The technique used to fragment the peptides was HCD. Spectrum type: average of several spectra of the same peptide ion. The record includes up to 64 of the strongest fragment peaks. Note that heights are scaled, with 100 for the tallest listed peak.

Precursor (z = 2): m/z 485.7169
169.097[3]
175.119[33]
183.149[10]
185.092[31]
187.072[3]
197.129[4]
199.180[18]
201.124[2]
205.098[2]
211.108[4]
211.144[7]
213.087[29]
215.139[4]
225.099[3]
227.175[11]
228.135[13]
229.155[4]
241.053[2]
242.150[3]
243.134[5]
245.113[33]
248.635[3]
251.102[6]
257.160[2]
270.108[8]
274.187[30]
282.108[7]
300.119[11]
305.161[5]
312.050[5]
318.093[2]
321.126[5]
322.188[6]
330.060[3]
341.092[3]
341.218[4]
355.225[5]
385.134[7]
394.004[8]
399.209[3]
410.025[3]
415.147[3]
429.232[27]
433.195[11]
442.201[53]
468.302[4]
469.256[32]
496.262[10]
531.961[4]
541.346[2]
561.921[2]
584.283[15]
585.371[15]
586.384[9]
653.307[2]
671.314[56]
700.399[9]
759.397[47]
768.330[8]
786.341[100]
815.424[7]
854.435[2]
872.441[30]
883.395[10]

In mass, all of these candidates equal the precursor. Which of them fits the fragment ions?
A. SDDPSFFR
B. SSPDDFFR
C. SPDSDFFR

Choose C, SPDSDFFR.

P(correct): 99%
Fragment annotation: y1 (175.12), b2 (185.09), PD internal (213.09), b3-H2O (282.11), b3 (300.12), y2-NH3 (305.16), DSD internal (318.09), y2 (322.19), PDSD internal (415.15), y7-H2O 2+ (433.20), y7 2+ (442.20), y3 (469.26), y4 (584.28), y5-H2O (653.31), y5 (671.31), y6-H2O (768.33), y6 (786.34), y7 (883.40)